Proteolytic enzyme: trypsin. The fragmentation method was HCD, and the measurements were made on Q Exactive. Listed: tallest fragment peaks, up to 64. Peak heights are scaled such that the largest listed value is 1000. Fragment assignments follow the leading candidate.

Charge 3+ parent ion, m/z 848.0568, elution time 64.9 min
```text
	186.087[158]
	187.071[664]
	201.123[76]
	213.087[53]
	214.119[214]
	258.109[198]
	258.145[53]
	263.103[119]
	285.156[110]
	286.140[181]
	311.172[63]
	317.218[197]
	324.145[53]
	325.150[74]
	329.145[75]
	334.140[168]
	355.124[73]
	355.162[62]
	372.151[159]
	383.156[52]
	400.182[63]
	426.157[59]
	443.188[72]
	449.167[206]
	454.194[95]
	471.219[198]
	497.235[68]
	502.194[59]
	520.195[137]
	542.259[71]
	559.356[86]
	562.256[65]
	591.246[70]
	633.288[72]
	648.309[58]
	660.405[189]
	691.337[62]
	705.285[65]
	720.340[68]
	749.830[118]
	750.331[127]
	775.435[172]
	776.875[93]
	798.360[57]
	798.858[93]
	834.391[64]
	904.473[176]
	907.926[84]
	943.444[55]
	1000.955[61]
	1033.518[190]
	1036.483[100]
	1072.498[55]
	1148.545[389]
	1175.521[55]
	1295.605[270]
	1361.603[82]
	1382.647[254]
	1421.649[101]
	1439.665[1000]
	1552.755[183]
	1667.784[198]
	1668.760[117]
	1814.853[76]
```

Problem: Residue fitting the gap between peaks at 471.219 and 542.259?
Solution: Gap: 71.040 | Match: alanine (A) | Residue mass: 71.037

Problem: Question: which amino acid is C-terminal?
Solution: Lysine, K.

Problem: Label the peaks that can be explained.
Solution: 317.22 -> y3, 559.36 -> y4, 660.41 -> y5, 775.44 -> y6, 904.47 -> y7, 1033.52 -> y8, 1148.55 -> y9, 1295.61 -> y10, 648.31 -> y10++, 1382.65 -> y11, 1439.67 -> y12, 720.34 -> y12++, 1552.76 -> y13, 776.88 -> y13++, 1667.78 -> y14, 834.39 -> y14++, 1814.85 -> y15, 907.93 -> y15++, 943.44 -> y16++, 1000.96 -> y17++, 1036.48 -> y18++, 187.07 -> b2, 286.14 -> b3, 400.18 -> b4, 471.22 -> b5, 542.26 -> b6, 1421.65 -> y12-H2O, 383.16 -> b4-NH3, 454.19 -> b5-NH3, 258.15 -> a3, 186.09 -> int. NA, 214.12 -> int. VN, 258.11 -> int. AAD, 263.10 -> int. FD, 285.16 -> int. VNA, 329.15 -> int. AADA, 334.14 -> int. DAF, 372.15 -> int. NAAD, 449.17 -> int. DAFD

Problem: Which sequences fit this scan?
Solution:
* GEVNAADAFDIGSFDEEDTK(gg)GIK [99%]

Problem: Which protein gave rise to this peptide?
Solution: Beta-adrenergic receptor kinase 1 (Grk2, Q99MK8), residues 475 to 497; number of other genes with the same peptide: 1.

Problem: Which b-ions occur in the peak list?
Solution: b2, b3, b4, b5 and b6.

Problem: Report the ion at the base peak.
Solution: m/z 1439.665, ion y12, the last 12 residues (GSFDEEDTKGIK), charge 1+.

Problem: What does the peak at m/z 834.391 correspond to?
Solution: m/z 834.391 is assigned as y14++, that is, the last 14 residues (DIGSFDEEDTKGIK), charge 2+.